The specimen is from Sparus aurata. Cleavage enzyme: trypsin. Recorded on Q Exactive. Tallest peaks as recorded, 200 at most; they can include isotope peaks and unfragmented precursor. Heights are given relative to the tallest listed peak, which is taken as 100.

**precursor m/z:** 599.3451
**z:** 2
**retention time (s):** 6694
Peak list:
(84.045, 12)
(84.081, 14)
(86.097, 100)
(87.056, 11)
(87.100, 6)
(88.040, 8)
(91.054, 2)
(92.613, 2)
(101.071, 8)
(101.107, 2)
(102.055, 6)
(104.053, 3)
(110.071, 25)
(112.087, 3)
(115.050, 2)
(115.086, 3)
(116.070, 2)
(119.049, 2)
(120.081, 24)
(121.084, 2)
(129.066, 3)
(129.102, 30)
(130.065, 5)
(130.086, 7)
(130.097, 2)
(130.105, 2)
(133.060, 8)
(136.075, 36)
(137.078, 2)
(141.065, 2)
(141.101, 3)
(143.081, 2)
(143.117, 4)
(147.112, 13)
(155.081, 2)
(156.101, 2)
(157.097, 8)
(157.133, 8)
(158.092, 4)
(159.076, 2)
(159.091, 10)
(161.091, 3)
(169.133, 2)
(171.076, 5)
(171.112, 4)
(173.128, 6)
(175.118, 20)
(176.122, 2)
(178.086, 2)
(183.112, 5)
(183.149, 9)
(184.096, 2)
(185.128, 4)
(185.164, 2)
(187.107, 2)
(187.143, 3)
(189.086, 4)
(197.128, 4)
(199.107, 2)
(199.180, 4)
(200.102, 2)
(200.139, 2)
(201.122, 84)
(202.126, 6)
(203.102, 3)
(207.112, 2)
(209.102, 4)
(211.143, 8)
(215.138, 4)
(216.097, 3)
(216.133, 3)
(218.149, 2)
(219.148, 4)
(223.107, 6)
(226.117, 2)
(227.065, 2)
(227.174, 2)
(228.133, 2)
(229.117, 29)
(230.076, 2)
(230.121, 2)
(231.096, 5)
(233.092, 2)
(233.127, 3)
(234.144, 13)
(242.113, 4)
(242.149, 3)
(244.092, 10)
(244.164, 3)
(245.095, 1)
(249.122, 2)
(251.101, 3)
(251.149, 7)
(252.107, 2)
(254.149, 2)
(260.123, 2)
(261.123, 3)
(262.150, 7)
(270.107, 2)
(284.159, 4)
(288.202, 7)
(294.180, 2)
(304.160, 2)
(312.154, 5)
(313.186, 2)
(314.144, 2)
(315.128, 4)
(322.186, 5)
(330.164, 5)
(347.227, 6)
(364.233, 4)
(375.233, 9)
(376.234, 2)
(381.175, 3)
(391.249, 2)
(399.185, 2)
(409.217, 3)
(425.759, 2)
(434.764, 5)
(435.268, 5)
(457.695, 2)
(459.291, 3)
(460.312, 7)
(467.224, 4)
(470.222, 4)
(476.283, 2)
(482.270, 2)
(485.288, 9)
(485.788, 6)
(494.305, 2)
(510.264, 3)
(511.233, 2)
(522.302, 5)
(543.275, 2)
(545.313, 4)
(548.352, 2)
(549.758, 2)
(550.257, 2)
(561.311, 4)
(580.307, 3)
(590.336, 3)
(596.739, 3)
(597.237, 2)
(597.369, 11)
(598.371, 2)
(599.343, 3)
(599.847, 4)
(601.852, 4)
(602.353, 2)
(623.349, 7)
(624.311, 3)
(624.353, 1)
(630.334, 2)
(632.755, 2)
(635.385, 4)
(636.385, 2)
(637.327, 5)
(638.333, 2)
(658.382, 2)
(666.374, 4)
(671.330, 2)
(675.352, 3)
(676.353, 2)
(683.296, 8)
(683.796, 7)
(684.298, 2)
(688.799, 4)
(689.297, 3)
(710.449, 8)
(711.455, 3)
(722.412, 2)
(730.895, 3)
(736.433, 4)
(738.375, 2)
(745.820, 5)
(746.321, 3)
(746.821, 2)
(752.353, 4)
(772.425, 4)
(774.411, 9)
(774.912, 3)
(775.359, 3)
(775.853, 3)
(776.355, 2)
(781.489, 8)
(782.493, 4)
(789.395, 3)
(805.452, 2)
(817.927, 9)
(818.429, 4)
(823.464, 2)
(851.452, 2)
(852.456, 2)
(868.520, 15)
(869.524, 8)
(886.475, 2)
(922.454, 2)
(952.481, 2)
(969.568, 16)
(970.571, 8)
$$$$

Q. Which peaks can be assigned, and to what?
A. 86.097 imm L/I, 201.122 a2+, 129.102 y1-H2O+, 229.117 b2+, 110.071 imm H, 969.568 y9+, 868.520 y8+, 84.081 imm K-NH3, 234.144 y2+, 147.112 y1+, 597.369 y5+, 485.288 y9++, 781.489 y7+, 157.133 AL-CO internal, 970.571 y9+ M+1, 869.524 y8+ M+1, 88.040 a1+, 710.449 y6+, 460.312 y4+, 130.086 y1-NH3+, 251.149 LH internal, 202.126 a2+ M+1, 87.100 imm L/I M+1, 347.227 y3+, 485.788 y9++ M+1, 171.076 TS-H2O internal, 312.154 b3-H2O+, 322.186 ALH internal, 435.268 ALHL internal, 434.764 y8++, 330.164 b3+, 215.138 LT internal, 364.233 LHL internal, 185.128 AL internal, 242.113 TSA-H2O internal, 199.180 LL-CO internal, 189.086 TS internal, 782.493 y7+ M+1, 470.222 b5-H2O+, 599.847 p++ M+1, 197.128 LT-H2O internal, 409.217 SALH internal, 187.143 LT-CO internal, 599.343 p++, 216.133 y2-H2O+, 590.336 p-H2O++, 711.455 y6+ M+1, 161.091 TS-CO internal, 227.174 LL internal, 476.283 y9-H2O++, 823.464 a8+, 738.375 b7+, 399.185 b4-H2O+, 425.759 y8-H2O++, 598.371 y5+ M+1, 851.452 b8+, 141.065 SA-H2O internal, 230.121 b2+ M+1, 852.456 b8+ M+1, 101.107 imm K, 260.123 TSA internal, 391.249 y7++, 159.076 SA internal

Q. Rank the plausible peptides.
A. DLTSALHLLSK [99%]

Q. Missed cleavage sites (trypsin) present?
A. It has none.